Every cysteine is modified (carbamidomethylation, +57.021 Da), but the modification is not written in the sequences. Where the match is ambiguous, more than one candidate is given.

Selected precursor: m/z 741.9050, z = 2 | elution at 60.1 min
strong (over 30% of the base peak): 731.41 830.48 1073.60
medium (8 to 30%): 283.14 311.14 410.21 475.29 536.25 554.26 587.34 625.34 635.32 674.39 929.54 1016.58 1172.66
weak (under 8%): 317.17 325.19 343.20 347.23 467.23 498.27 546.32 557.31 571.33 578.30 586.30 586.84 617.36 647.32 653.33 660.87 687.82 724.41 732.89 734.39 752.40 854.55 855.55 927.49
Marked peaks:
283.14 → a2+
311.14 → b2+
343.20 → int(VGSV)
347.23 → y3+
410.21 → b3+
467.23 → b4+
475.29 → y5+
536.25 → b5-H2O+
546.32 → y6+
554.26 → b5+
586.84 → y14++
617.36 → y7+
625.34 → a6+
635.32 → b6-H2O+
653.33 → b6+
674.39 → y8+
724.41 → a7+
731.41 → y9+
732.89 → p-H2O++
734.39 → b7-H2O+
752.40 → b7+
830.48 → y10+
929.54 → y11+
1016.58 → y12+
1073.60 → y13+
1172.66 → y14+
Top hit: YFVGSVVGGAAGALSK, 0.99
Formula: C68H107N17O20
Calculated mass: 1481.7878 Da
Explained intensity: 86%
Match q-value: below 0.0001
Stretches of unproven order: Y1-F2, G12-A13, L14-K16

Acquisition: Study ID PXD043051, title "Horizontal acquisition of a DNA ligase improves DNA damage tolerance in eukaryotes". Organism of origin: Adineta vaga. Experimental condition: material: whole animal soluble protein extract. Digestion of the proteins employed trypsin. Acquisition instrument: timsTOF Pro.